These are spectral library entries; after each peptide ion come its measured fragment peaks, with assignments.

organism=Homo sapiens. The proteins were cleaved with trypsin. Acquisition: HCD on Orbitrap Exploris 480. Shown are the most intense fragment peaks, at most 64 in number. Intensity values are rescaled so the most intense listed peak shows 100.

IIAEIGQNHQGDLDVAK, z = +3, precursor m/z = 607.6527
[129.102,10] [y1-H2O+]
[130.065,4]
[130.086,4] [y1-NH3+]
[147.112,13] [y1+]
[157.134,3]
[159.091,14]
[173.092,4] [AE-CO internal]
[175.118,3]
[199.180,75] [a2+]
[200.141,6]
[201.086,9] [AE internal]
[218.149,15] [y2+]
[227.175,28] [b2+]
[255.148,11]
[272.173,45]
[283.143,3]
[298.211,5] [b3+]
[300.170,11]
[301.182,4]
[314.168,6] [IAE internal]
[317.218,9] [y3+]
[385.257,6]
[427.257,5] [b4+]
[432.244,4] [y4+]
[448.732,9]
[457.737,4]
[514.294,7]
[532.250,5]
[545.326,9] [y5+]
[598.805,11]
[604.286,3] [y11-NH3++]
[632.801,4] [y12-NH3++]
[639.786,6]
[641.311,25] [y12++]
[642.349,5] [y6-H2O+]
[689.336,4] [y13-NH3++]
[697.852,25] [y13++]
[717.373,9] [y7+]
[729.386,5]
[750.358,3]
[753.359,5] [y14-H2O++]
[762.371,14] [y14++]
[780.371,3]
[786.406,39]
[789.381,13] [y15-NH3++]
[796.893,5]
[797.891,100] [y15++]
[828.408,3] [y8-NH3+]
[845.430,7] [y8+]
[854.433,16] [y16++]
[878.419,4]
[896.452,4]
[897.442,9]
[914.466,53]
[965.410,4]
[982.493,6] [y9+]
[983.484,3]
[1027.539,12]
[1050.459,4]
[1096.536,6] [y10+]
[1278.572,9]
[1281.612,6] [y12+]
[1377.651,7]
[1448.677,3]
Confidence: high, 99%

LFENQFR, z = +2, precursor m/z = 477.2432
[110.071,2]
[120.080,48] [imm(F)]
[127.086,2]
[129.101,2]
[136.075,4]
[147.112,2]
[158.092,2] [y1-NH3+]
[159.090,1]
[173.128,3]
[175.118,8] [y1+]
[185.164,3]
[199.179,4]
[201.122,2]
[215.138,1]
[227.174,2]
[230.076,1]
[233.163,49] [a2+]
[243.105,1] [NQ internal]
[243.132,2]
[249.122,4] [FE-CO internal]
[261.158,11] [b2+]
[272.169,3]
[277.117,3] [FE internal]
[305.161,1] [y2-NH3+]
[310.174,1]
[322.186,6] [y2+]
[335.150,2]
[354.138,2]
[361.192,1]
[362.199,5]
[383.662,1]
[411.694,1] [y6-H2O++]
[420.702,3] [y6++]
[433.217,2] [y3-NH3+]
[450.243,4] [y3+]
[519.218,1] [FENQ internal]
[547.260,3] [y4-NH3+]
[564.286,31] [y4+]
[566.303,2]
[568.257,1]
[613.288,1]
[614.349,1]
[617.362,1]
[648.373,1]
[667.363,1]
[675.316,8] [y5-H2O+]
[676.299,6] [y5-NH3+]
[677.319,1]
[693.327,100] [y5+]
[704.293,2]
[724.376,2]
[726.268,3]
[727.287,2]
[754.338,4]
[780.421,1]
[798.405,1]
[803.469,1]
[805.371,1]
[822.385,1] [y6-H2O+]
[823.367,3] [y6-NH3+]
[839.390,1]
[840.395,52] [y6+]
[849.384,1]
[855.450,4]
Confidence: high, 99%